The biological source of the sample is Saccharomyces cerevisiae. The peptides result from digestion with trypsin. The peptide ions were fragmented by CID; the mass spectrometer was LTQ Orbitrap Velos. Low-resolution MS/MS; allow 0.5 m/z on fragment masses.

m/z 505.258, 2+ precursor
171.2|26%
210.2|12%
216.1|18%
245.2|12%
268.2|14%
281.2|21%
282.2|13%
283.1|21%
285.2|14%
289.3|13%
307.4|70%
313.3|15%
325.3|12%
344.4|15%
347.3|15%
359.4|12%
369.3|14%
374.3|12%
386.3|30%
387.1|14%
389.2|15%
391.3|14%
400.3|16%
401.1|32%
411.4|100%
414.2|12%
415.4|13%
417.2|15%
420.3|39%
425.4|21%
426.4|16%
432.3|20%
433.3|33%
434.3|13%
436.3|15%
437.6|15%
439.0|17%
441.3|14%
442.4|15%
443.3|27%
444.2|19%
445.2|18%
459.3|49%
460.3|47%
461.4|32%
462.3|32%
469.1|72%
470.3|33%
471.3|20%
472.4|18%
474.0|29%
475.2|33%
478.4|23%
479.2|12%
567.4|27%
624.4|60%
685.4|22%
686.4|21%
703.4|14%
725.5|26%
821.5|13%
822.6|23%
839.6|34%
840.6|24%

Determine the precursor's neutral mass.
It is 1008.501 Da, since (m/z − 1.00728) × 2 gives that value.

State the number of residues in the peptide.
10 amino acid residues.

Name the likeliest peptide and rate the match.
AVNTGMEPGK[+6.0201]
Reliability: very high

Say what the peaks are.
307.4: y3
624.4: y6
420.3: y8 2+
839.6: y8
386.3: b4
567.4: y5
443.3: b5
171.2: b2
725.5: y7
685.4: b7-H2O
425.4: b5-H2O
436.3: y4
268.2: b3-NH3
285.2: b3
369.3: b4-NH3
703.4: b7
289.3: y3-H2O
210.2: y2

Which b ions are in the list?
b2, b3, b4, b5 and b7.

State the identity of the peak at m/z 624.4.
The identity of the m/z 624.4 peak is y6: the last 6 residues (GMEPGK), charge 1+.